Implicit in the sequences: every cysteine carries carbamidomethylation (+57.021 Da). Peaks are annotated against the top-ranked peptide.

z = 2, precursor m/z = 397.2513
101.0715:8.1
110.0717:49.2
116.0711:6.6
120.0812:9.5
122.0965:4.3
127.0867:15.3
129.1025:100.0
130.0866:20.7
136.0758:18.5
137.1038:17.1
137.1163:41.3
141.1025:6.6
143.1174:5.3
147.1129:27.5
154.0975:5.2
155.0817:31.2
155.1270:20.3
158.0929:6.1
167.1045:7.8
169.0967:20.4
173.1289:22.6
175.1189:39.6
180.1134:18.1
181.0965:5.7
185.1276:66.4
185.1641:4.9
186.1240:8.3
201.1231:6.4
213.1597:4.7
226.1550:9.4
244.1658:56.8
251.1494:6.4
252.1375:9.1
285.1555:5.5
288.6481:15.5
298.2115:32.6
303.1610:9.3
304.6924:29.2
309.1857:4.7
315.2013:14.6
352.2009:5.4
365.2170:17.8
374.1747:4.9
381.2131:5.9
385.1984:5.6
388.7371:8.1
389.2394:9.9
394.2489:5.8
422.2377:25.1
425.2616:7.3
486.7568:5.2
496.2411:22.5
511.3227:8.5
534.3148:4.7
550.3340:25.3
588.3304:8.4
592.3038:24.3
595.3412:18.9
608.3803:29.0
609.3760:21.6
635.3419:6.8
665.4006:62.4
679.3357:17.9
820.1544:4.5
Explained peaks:
- 147.1129: y1
- 244.1658: y2
- 315.2013: y3
- 511.3227: y5
- 608.3803: y6
- 304.6924: y6^2
- 665.4006: y7
- 186.1240: b2
- 550.3340: b6
- 129.1025: y1-H2O
- 130.0866: y1-NH3
- 226.1550: y2-H2O
- 169.0967: b2-NH3
- 388.7371: parent-NH3^2
- 365.2170: internal-PPVA
Putative IDs:
- KGPPVAPK, 99%
PTMs: none
Elemental formula: C37H64N10O9
Precursor error: +2.9 ppm
Bonds covered: 6 of 7
Source protein: Pro-interleukin-16 (IL16, Q14005)
Residues: 781-788
Protein's organism: Homo sapiens
Neutral mass: 792.488 Da
Residues whose order the peaks leave open: P4-V5

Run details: organism=Homo sapiens. Formalin-fixed paraffin-embedded tumor tissues from 20 patients with diffuse large B-cell lymphoma were profiled by super-SILAC spike-in proteomics with hybrid label-free quantification to test whether protein expression segregates the cell-of-origin subtypes (ABC vs GCB). Each patient sample was fractionated into six strong anion exchange fractions, and support vector machines were used to select discriminating proteins. The sample: material: formalin-fixed paraffin-embedded tumor tissue; clinical group: diffuse large B-cell lymphoma; mixed: patient tumor and super-SILAC cell line standard; extract: tryptic peptides, strong anion exchange fractionation. The protease here was trypsin. Fragmentation = HCD.